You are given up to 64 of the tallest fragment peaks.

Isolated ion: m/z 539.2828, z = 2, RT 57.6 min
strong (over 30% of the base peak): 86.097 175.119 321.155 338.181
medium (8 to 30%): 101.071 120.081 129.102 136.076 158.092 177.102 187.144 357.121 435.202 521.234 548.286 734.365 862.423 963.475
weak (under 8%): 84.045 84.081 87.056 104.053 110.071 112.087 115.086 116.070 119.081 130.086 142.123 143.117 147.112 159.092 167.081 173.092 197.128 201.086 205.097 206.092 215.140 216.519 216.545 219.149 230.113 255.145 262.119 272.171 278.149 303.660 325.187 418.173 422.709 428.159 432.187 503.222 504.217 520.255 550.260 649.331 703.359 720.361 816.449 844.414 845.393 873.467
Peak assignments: 175.12 is y1+ +R | 435.20 is y3+ +ME | 548.29 is y4+ +L | 734.37 is y5+ +W | 862.42 is y6+ +Q | 963.48 is y7+ +T | 215.14 is b2+ +IT | 158.09 is y1-NH3+ | 418.17 is y3-NH3+ | 844.41 is y6-H2O+ | 845.39 is y6-NH3+ | 422.71 is y6-H2O++ | 197.13 is b2-H2O+ | 325.19 is b3-H2O+ | 187.14 is a2+ | 84.05 is Imm-E-H2O | 86.10 is Imm-L/I | 101.07 is Imm-Q | 104.05 is Imm-M | 112.09 is Imm-R-NH3 | 159.09 is Imm-W
Matches:
#1 ITQWLMER as its M+1 isotope (prob. 90%)
Calculated mass: 1075.5485 Da; Order not shown by the fragments: M6-E7

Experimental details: The sample under study is from Streptococcus mutans serotype C. Recorded for this sample: material: cytoplasmic membrane; medium: Terleckyj defined medium; genotype: wild type. Proteolytic enzyme: trypsin. The instrument in this experiment was Q Exactive HF.